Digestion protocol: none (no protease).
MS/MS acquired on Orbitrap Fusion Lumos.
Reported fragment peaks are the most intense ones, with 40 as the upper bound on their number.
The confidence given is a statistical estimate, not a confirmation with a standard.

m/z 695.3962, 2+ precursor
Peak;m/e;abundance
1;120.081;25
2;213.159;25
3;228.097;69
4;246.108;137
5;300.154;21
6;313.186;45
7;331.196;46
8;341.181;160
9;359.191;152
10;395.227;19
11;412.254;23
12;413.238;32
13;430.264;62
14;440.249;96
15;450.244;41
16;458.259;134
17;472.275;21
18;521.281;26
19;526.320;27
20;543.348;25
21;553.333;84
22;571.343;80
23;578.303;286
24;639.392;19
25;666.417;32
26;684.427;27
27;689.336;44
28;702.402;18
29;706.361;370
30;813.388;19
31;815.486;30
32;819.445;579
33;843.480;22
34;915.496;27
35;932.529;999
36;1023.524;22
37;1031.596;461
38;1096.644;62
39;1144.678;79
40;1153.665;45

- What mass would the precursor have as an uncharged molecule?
  Neutral mass = 2 × (m/z − 1.00728) = 1388.778 Da.

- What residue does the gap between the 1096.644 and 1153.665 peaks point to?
  The observed gap, 57.021, agrees with the residue mass of glycine (G), 57.021.

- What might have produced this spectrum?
  1. SGTLVLLQGARGFA (very strong)

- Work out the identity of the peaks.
  y4 450.24; y5 +A 521.28; y6 +G 578.30; y7 +Q 706.36; y8 +L 819.45; y9 +L 932.53; y10 +V 1031.60; y11 +L 1144.68; b3 +SGT 246.11; b4 +L 359.19; b5 +V 458.26; b6 +L 571.34; b7 +L 684.43; b11 1096.64; b12 +G 1153.67; y7-NH3 689.34; y9-NH3 915.50; b3-H2O 228.10; b4-H2O 341.18; b5-H2O 440.25; b6-H2O 553.33; b7-H2O 666.42; a4 331.20; a5 430.26; a6 543.35; internal LV 213.16; internal LLQG 412.25; imm. F 120.08

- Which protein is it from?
  Monocyte differentiation antigen CD14 (CD14, P08571, Homo sapiens), residues 362 to 375.

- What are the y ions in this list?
  y4, y5, y6, y7, y8, y9, y10 and y11.

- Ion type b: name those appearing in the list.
  b3, b4, b5, b6, b7, b11 and b12.